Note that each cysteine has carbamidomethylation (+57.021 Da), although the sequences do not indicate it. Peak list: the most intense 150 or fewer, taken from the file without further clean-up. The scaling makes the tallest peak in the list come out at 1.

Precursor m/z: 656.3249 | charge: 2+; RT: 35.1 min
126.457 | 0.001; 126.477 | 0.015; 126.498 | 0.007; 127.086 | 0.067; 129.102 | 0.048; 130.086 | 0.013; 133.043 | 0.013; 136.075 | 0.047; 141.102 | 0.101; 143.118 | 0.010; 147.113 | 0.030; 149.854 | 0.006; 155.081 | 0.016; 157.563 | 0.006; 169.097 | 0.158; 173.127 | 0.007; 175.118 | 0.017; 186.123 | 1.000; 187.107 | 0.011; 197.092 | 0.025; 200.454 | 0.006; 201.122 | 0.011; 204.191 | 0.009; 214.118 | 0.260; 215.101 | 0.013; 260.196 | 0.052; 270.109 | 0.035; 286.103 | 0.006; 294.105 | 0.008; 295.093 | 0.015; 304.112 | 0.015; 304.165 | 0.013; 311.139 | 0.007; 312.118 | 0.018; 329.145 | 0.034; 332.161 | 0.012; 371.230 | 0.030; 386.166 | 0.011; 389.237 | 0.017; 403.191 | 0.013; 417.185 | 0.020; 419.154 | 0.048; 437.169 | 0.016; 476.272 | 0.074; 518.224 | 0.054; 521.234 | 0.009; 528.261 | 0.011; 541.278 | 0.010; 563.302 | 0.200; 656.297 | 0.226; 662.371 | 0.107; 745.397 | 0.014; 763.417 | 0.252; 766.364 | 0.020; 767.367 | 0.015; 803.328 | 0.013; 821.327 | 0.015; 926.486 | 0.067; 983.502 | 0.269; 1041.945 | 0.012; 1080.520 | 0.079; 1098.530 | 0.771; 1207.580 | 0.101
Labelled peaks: {"147.113": "y1", "260.196": "y2", "389.237": "y3", "476.272": "y4", "563.302": "y5", "662.371": "y6", "763.417": "y7", "926.486": "y8", "983.502": "y9", "1098.530": "y10", "214.118": "b2", "329.145": "b3", "386.166": "b4", "129.102": "y1-H2O", "130.086": "y1-NH3", "371.230": "y3-H2O", "1080.520": "y10-H2O", "197.092": "b2-NH3", "312.118": "b3-NH3", "186.123": "a2", "169.097": "int(VS-H2O)", "173.127": "int(TV-CO)", "187.107": "int(VS)", "201.122": "int(TV)", "215.101": "int(VD)", "286.103": "int(SSE-H2O)", "304.112": "int(SSE)", "437.169": "int(DGYT)", "136.075": "imm(Y)"}
Suggested sequence: NVDGYTVSSELK, probability 0.99
Modifications: none
Chemical formula: C56H90N14O22
Error: -0.1 ppm
Share of listed intensity explained: 79%
Backbone bonds with an ion: 10 of 11
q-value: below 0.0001
Source protein: alpha-glucosidase (SMACR_04391, A0A8S8ZR79)
Species: Sordaria macrospora
Measured neutral mass: 1310.635 Da

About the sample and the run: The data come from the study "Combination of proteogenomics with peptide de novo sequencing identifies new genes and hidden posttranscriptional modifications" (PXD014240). Species: Sordaria macrospora. Proteins were cut into peptides with trypsin.